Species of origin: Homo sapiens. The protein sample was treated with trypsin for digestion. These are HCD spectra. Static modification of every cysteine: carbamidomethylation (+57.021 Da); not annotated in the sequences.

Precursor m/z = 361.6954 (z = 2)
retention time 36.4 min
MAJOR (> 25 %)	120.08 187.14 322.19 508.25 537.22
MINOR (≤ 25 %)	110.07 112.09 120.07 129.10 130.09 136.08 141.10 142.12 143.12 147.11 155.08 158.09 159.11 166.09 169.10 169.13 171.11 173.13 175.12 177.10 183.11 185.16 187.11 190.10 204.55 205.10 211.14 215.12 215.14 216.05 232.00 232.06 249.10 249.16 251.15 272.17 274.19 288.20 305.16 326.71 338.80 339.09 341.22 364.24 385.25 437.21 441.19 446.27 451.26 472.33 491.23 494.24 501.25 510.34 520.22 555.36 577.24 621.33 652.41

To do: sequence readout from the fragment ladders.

Taking the precursor at m/z 361.6954 with its charge of 2+, we get a neutral mass of 721.376 Da.

y series | from C-terminus | start H2O + H+ (19.018):
y1 175.12: +156.10 = R
y2 322.19: +147.07 = F
y3 437.21: +115.02 = D
y4 508.25: +71.04 = A
y5 621.33: +113.08 = L/I
Step from the last y ion to MH+: 101.05 = T

The matched peptide is TIADFR, calculated mass 721.376 Da. Caveat: nothing in these steps tells L from I.

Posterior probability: 0.95
Labelled peaks: y1+ 175.12, y2+ 322.19, y3+ 437.21, y4+ 508.25, y5+ 621.33, b2+ 215.14, y1-NH3+ 158.09, y2-NH3+ 305.16, y4-NH3+ 491.23, a2+ 187.14, immonium R-NH3 112.09, immonium F 120.08